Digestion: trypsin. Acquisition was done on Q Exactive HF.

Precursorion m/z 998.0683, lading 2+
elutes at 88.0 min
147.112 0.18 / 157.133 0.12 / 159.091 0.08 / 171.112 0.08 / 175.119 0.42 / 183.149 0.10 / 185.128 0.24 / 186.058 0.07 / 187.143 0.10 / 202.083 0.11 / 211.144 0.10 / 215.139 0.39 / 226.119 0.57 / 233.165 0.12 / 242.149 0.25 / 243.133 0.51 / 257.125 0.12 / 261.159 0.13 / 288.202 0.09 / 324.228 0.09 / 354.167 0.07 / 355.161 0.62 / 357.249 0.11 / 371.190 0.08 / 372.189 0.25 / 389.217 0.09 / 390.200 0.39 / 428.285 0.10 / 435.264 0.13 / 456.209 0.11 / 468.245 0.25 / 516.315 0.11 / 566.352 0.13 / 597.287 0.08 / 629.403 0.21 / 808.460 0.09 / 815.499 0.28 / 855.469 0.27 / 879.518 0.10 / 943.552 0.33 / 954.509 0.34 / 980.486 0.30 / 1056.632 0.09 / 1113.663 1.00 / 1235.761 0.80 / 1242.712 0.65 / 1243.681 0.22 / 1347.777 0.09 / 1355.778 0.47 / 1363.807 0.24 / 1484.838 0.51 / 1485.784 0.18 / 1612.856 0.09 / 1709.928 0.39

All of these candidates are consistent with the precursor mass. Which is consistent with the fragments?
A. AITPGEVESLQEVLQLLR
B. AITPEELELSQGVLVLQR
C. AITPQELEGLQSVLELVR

Best fit: C

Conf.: probable
Annotation: 157.133 a(2)+ | 175.119 y(1)+ | 185.128 b(2)+ | 355.161 int(PQE) | 371.190 int(QEL) | 456.209 int(TPQE) | 468.245 int(PQEL) | 516.315 y(4)+ | 597.287 int(PQELE) | 629.403 y(5)+ | 815.499 y(7)+ | 855.469 y(15)++ | 943.552 y(8)+ | 1056.632 y(9)+ | 1113.663 y(10)+ | 1242.712 y(11)+ | 1355.778 y(12)+ | 1484.838 y(13)+ | 1709.928 y(15)+